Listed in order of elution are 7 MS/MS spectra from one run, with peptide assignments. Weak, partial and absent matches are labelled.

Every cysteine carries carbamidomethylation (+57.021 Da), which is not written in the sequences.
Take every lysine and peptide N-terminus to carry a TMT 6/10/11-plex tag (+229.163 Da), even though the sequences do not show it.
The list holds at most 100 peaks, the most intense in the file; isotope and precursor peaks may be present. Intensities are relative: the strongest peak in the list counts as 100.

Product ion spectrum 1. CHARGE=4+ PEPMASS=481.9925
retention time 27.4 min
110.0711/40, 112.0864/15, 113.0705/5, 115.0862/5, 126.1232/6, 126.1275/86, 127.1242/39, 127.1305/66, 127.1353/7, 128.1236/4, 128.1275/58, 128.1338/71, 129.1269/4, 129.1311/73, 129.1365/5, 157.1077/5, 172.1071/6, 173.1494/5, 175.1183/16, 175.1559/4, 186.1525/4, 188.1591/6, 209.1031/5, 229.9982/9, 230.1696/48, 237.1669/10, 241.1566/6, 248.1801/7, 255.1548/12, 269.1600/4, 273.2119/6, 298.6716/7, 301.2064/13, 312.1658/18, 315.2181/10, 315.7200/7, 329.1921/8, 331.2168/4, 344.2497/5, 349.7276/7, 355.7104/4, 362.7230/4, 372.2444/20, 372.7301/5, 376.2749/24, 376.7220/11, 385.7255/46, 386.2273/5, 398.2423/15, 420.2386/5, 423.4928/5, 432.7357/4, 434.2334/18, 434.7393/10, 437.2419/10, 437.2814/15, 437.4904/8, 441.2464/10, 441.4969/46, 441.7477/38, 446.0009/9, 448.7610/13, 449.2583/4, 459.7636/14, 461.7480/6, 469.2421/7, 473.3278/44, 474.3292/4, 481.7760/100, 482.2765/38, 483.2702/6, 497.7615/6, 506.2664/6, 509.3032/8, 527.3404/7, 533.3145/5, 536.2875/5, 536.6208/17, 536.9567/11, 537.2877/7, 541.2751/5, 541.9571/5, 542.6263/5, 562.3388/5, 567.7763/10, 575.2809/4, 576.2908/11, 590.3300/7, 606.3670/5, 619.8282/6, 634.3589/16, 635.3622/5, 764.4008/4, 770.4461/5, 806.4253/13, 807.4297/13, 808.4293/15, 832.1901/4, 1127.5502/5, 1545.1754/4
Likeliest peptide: AAHSRN(deam)S(ph)M(ox)DRPK 0.85; or AAHSRNS(ph)M(ox)DRPK selected as M+1 0.05
Source protein: Ensconsin (MAP7, Q14244); Location: 262-273; Order not fixed by the main ion series: S7-M8
Peaks accounted for (top candidate): {"110.07": "immonium H", "112.09": "immonium R-NH3", "126.12": "tag reporter", "126.13": "tag reporter", "127.12": "tag reporter", "127.13": "tag reporter", "127.14": "tag reporter", "128.12": "tag reporter", "128.13": "tag reporter", "128.13": "tag reporter", "129.13": "tag reporter", "129.13": "tag reporter", "129.14": "tag reporter", "230.17": "tag ion", "237.17": "y2++", "255.15": "b3++", "273.21": "a1+", "298.67": "b4++", "301.21": "b1+", "315.22": "y3++", "315.72": "y3++ isotope", "344.25": "a2+", "372.24": "b2+", "372.73": "y4++", "376.27": "y1+", "376.72": "b5++", "434.23": "b6++", "434.74": "b6++ isotope", "437.24": "y5-H2O++", "473.33": "y2+", "474.33": "y2+ isotope", "509.30": "b3+"}

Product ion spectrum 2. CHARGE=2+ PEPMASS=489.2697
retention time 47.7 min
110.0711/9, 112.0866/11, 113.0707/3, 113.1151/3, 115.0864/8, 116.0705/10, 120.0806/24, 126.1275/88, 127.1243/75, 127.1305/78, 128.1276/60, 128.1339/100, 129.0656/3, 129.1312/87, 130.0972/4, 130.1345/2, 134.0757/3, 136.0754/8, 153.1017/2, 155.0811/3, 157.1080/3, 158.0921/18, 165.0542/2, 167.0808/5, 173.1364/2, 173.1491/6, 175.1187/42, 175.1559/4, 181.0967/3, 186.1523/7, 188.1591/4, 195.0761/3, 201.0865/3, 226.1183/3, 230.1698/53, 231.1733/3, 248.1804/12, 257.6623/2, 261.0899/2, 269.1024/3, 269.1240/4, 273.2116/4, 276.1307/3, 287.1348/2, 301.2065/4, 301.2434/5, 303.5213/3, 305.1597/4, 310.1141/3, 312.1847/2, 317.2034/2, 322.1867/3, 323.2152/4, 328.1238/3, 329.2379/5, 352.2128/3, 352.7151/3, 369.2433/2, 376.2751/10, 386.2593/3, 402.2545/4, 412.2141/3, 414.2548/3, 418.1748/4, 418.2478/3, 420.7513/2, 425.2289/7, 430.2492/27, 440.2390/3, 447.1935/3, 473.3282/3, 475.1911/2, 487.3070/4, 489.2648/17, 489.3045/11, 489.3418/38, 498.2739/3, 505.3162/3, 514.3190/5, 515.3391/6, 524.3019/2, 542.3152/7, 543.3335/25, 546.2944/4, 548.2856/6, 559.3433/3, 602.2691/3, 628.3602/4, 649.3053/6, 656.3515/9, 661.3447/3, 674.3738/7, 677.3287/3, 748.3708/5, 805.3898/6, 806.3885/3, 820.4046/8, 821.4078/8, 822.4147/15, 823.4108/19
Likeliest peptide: VGS(-h2o)SNFR 0.45; or VGSS(-h2o)NFR 0.45
Source protein: Keratin, type II cytoskeletal 8 (KRT8, P05787); Location: 41-47
Peaks accounted for (top candidate): {"112.09": "immonium R-NH3", "120.08": "immonium F", "126.13": "tag reporter", "127.12": "tag reporter", "127.13": "tag reporter", "128.13": "tag reporter", "128.13": "tag reporter", "129.13": "tag reporter", "130.13": "tag reporter", "157.11": "y1-H2O+", "158.09": "y1-NH3+", "175.12": "y1+", "230.17": "tag ion", "231.17": "tag ion isotope", "301.24": "a1+", "305.16": "y2-NH3+", "322.19": "y2+", "328.12": "int(GS(-h2o)SN)", "329.24": "b1+", "386.26": "b2+", "514.32": "a4+", "524.30": "b4-H2O+", "542.32": "b4+", "628.36": "a5+", "649.31": "y6+", "656.35": "b5+"}

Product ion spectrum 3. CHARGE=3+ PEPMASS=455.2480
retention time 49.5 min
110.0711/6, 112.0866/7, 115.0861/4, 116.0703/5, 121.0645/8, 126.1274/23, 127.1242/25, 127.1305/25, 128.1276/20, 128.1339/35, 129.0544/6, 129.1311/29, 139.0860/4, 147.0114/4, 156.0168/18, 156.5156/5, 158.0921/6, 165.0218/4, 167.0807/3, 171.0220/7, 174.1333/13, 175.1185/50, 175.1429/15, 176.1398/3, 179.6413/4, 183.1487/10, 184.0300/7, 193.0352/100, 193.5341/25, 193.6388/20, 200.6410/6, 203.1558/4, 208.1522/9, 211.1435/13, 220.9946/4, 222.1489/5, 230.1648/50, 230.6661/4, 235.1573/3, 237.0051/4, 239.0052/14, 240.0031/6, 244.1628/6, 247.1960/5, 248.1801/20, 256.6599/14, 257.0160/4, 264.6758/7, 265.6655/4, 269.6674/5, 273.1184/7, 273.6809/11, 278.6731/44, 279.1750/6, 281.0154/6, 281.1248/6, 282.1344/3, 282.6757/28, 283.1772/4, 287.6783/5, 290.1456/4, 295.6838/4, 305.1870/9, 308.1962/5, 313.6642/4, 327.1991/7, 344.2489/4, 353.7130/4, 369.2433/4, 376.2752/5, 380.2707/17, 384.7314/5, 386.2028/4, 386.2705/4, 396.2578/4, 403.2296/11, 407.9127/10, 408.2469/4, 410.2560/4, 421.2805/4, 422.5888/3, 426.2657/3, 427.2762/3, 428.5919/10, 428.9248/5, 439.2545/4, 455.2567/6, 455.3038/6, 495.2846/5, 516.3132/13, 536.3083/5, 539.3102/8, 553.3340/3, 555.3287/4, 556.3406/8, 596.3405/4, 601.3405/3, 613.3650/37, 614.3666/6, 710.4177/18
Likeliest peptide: RTS(ph)PPLLDR 0.98
Source protein: Serine/arginine repetitive matrix protein 2 (SRRM2, Q9UQ35); Location: 2396-2404; Order not fixed by the main ion series: none
Peaks accounted for: {"112.09": "immonium R-NH3", "126.13": "tag reporter", "127.12": "tag reporter", "127.13": "tag reporter", "128.13": "tag reporter", "128.13": "tag reporter", "129.13": "tag reporter", "158.09": "y1-NH3+", "175.12": "y1+", "193.64": "b1++", "235.16": "b2-H2O++", "244.16": "b2++", "273.12": "y2-NH3+", "278.67": "b3-H3PO4++", "279.18": "b3-H3PO4++ isotope", "290.15": "y2+", "308.20": "int(PPL)", "327.20": "b4-H3PO4++", "386.20": "y3-NH3+", "386.27": "b1+", "403.23": "y3+", "421.28": "int(PPLL)", "422.59": "precursor-H3PO4+++", "439.25": "int(PLLD)", "516.31": "y4+", "536.31": "int(PPLLD)", "556.34": "b3-H3PO4+", "596.34": "y5-NH3+", "613.37": "y5+", "614.37": "y5+ isotope", "710.42": "y6+"}

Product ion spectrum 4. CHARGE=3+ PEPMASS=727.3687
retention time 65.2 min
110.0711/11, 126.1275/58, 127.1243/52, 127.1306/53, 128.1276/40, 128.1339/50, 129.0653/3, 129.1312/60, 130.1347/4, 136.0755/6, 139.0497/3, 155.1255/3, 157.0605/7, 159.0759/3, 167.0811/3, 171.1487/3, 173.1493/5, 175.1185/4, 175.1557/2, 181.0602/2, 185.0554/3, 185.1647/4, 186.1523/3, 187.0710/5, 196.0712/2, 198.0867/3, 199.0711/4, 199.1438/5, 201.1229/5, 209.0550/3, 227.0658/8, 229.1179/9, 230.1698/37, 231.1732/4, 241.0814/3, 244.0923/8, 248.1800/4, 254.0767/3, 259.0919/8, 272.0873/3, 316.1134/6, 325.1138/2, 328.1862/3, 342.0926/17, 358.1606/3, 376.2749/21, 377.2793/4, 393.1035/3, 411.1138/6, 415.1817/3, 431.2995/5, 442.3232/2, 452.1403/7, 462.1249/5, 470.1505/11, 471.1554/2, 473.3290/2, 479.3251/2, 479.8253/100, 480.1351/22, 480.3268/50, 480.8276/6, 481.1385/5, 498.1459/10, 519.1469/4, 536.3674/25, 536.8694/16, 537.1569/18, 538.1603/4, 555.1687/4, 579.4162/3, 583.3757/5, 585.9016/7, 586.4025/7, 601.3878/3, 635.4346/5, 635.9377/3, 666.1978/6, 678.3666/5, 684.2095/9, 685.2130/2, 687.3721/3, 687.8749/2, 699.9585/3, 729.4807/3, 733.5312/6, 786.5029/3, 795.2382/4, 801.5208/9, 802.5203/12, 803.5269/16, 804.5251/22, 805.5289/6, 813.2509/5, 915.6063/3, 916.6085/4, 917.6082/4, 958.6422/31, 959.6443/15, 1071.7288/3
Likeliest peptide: none found

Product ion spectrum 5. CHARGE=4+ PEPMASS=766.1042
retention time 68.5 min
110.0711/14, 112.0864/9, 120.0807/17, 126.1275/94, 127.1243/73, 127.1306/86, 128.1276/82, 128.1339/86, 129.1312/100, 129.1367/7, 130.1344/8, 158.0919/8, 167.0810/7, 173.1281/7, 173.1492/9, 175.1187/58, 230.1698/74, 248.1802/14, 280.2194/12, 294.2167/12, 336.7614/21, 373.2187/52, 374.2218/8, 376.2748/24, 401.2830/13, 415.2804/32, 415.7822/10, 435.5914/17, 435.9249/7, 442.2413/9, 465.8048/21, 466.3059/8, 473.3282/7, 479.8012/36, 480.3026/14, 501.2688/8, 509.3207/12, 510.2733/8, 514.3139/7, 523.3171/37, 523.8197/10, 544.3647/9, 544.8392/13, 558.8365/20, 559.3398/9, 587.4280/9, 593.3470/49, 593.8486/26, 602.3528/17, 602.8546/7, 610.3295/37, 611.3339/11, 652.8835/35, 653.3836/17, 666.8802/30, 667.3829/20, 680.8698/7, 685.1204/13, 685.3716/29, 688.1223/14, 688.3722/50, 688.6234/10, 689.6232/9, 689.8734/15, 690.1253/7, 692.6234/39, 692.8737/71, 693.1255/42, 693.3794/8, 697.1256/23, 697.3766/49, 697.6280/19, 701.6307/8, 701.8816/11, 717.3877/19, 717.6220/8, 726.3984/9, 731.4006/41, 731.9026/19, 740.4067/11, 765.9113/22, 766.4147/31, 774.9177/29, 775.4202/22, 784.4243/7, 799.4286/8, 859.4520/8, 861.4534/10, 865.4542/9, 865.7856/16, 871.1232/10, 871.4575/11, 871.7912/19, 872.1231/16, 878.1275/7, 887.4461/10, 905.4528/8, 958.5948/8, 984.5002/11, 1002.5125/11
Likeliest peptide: KLEESAS(ph)FESLS(ph)PSSRPAS(ph)PTR 0.25; or KLEESASFES(ph)LS(ph)PSSRPAS(ph)PTR 0.20; or KLEESAS(ph)FESLSPS(ph)SRPAS(ph)PTR 0.10; or KLEESAS(ph)FESLSPSS(ph)RPAS(ph)PTR 0.10
Peaks accounted for (top candidate): {"112.09": "immonium R-NH3", "120.08": "immonium F", "126.13": "tag reporter", "127.12": "tag reporter", "127.13": "tag reporter", "128.13": "tag reporter", "128.13": "tag reporter", "129.13": "tag reporter", "129.14": "tag reporter", "130.13": "tag reporter", "158.09": "y1-NH3+", "175.12": "y1+", "230.17": "tag ion", "294.22": "b1++", "373.22": "y3+", "374.22": "y3+ isotope", "415.28": "b3++", "415.78": "b3++ isotope", "442.24": "y4-H3PO4+", "479.80": "b4++", "480.30": "b4++ isotope", "514.31": "b5-H2O++", "523.32": "b5++", "523.82": "b5++ isotope", "558.84": "b6++", "559.34": "b6++ isotope", "587.43": "b1+", "593.35": "b7-H3PO4++", "593.85": "b7-H3PO4++ isotope", "610.33": "y6-H3PO4+", "611.33": "y6-H3PO4+ isotope", "666.88": "b8-H3PO4++", "667.38": "b8-H3PO4++ isotope", "731.40": "b9-H3PO4++", "731.90": "b9-H3PO4++ isotope", "774.92": "b10-H3PO4++", "775.42": "b10-H3PO4++ isotope", "958.59": "b4+"}

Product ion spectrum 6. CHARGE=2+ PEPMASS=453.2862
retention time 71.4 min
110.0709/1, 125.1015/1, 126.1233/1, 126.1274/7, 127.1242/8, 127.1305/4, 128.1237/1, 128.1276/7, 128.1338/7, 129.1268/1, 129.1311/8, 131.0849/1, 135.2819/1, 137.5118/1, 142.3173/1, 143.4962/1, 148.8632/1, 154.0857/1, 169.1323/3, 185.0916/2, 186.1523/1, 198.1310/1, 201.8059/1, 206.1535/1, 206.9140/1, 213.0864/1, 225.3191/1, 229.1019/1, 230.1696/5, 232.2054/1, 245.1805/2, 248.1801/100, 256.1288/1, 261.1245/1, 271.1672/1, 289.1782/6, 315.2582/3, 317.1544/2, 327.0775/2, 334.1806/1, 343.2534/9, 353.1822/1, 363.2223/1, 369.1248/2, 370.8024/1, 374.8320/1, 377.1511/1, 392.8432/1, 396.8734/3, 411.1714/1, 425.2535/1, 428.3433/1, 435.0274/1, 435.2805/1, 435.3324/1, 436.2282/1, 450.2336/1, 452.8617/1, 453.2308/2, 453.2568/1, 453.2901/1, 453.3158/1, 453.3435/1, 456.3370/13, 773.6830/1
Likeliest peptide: LLPPAS(-h2o)P 0.30; or LIPPAS(-h2o)P 0.30; or ILPPAS(-h2o)P 0.30
Peaks accounted for (top candidate): {"126.12": "tag reporter", "126.13": "tag reporter", "127.12": "tag reporter", "127.13": "tag reporter", "128.12": "tag reporter", "128.13": "tag reporter", "128.13": "tag reporter", "129.13": "tag reporter", "129.13": "tag reporter", "185.09": "y2+", "230.17": "tag ion", "256.13": "y3+", "315.26": "a1+", "343.25": "b1+", "353.18": "y4+", "428.34": "a2+", "450.23": "y5+", "453.29": "precursor++", "456.34": "b2+"}

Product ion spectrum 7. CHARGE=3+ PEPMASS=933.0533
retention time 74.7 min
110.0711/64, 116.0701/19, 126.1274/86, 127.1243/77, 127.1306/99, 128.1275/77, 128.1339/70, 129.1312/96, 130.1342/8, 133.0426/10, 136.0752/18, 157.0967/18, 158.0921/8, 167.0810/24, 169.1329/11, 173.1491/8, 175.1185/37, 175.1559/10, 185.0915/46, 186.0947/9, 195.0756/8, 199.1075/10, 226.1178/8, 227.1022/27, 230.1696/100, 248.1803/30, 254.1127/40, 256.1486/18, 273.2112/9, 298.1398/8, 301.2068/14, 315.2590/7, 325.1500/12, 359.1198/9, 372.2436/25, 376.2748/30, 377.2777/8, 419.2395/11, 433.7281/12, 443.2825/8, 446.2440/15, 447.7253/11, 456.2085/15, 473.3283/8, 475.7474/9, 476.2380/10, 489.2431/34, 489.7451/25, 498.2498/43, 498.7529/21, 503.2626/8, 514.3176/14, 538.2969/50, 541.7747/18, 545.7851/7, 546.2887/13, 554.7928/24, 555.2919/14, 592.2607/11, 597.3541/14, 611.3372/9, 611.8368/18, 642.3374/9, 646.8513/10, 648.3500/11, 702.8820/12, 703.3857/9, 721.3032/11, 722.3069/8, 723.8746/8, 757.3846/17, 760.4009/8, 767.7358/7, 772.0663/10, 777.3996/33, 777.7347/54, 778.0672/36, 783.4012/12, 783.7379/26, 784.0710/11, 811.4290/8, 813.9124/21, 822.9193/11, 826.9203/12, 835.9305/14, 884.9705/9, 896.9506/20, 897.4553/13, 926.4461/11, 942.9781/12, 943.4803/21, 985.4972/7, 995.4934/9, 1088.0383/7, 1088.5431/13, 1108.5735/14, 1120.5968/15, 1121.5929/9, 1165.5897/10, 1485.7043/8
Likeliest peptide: AAPQCHTLLAPEMEDNEMSCS(ph)P 0.75; or AAPQCHTLLAPEMEDNEMS(ph)CSP 0.15
Source protein: tRNA (cytidine(32)/guanosine(34)-2'-O)-methyltransferase (FTSJ1, Q9UET6); Location: 308-329
Peaks accounted for (top candidate): {"110.07": "immonium H", "116.07": "y1+", "126.13": "tag reporter", "127.12": "tag reporter", "127.13": "tag reporter", "128.13": "tag reporter", "128.13": "tag reporter", "129.13": "tag reporter", "130.13": "tag reporter", "133.04": "immonium C(cam)", "185.09": "y2-H3PO4+", "186.09": "y2-H3PO4+ isotope", "230.17": "tag ion", "273.21": "a1+", "298.14": "int(APE)", "301.21": "b1+", "359.12": "int(EDN)", "372.24": "b2+", "447.73": "b6++", "489.24": "b7-H2O++", "489.75": "b7-H2O++ isotope", "498.25": "b7++", "498.75": "b7++ isotope", "545.79": "b8-H2O++", "554.79": "b8++", "555.29": "b8++ isotope", "597.35": "b4+", "611.34": "b9++", "646.85": "b10++", "757.38": "b5+", "995.49": "b7+", "1108.57": "b8+"}

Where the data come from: The sample was taken from Homo sapiens. Sample details: material: biliary tract cancer cells; strain: KKU-100; time: 15 min; extract: Fe(III)-IMAC phosphopeptide enrichment. For digestion, trypsin was used. The mass spectrometer used for acquisition was Q Exactive.